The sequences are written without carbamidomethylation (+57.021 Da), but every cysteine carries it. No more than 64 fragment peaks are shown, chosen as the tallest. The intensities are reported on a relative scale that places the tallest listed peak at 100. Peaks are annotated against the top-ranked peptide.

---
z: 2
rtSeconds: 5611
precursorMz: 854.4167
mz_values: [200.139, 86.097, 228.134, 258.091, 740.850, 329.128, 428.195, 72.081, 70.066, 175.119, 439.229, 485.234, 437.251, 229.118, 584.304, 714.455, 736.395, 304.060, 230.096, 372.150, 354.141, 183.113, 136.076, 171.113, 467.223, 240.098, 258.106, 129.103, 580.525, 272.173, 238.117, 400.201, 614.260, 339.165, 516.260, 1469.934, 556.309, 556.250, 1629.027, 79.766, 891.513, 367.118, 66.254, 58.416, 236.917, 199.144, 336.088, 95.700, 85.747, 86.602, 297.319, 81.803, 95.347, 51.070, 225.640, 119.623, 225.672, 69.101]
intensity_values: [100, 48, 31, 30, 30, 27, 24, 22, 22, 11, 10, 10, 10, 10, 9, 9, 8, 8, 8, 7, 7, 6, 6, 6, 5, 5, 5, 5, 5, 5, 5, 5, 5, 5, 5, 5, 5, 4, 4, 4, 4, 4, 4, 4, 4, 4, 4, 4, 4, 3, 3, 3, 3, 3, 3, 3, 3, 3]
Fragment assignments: 175.119 = y1 | 437.251 = y3 | 736.395 = y6 | 740.850 = y13^2+ | 228.134 = b2 | 556.250 = b5 | 200.139 = a2 | 171.113 = int(AV) | 230.096 = int(PC-CO) | 258.091 = int(PC) | 329.128 = int(PCA) | 428.195 = int(PCAV) | 614.260 = int(PCAVGE) | 70.066 = imm. P | 72.081 = imm. V | 86.097 = imm. L/I | 136.076 = imm. Y
Assignment: NIPCAVGEMGEIYVR
Probability: 0.90
Error: +4.0 ppm
Intensity explained: 65%
Cleavages seen: 5 of 14
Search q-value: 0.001
From protein: Alpha-aminoadipate reductase (CNAG_03588, J9VYK4)
Residues: 652-666
Taxon: Cryptococcus neoformans
Measured neutral mass: 1706.819 Da

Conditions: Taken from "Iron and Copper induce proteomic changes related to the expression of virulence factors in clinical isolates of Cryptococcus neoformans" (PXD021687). Source organism: Cryptococcus neoformans VNI. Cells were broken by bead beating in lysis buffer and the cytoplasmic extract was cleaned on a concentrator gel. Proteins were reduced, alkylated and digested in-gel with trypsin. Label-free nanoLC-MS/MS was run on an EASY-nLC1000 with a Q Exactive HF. Sample conditions: strain: clinical isolate 2807 (VNI); material: cytoplasmic protein extract of yeast cells; medium: minimal medium. The peptides result from digestion with trypsin. MS used: Q Exactive HF.